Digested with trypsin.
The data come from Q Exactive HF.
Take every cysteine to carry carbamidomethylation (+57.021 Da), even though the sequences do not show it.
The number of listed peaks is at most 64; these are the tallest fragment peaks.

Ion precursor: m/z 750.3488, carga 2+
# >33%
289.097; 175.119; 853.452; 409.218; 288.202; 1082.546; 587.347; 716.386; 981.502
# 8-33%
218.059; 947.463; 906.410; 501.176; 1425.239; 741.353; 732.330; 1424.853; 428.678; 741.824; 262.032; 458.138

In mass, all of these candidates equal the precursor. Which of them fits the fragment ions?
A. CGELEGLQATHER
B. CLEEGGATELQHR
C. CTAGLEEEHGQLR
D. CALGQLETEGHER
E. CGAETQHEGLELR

Answer: E
Ion matches (b and y): 3 for A, 1 for B, 2 for C, 1 for D and 9 for E.

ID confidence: confident
Explained peaks:
  175.119 y1
  218.059 b2
  288.202 y2
  289.097 b3
  501.176 b5-18
  587.347 y5
  716.386 y6
  741.353 precursor-18^2
  741.824 precursor-17^2
  853.452 y7
  981.502 y8
  1082.546 y9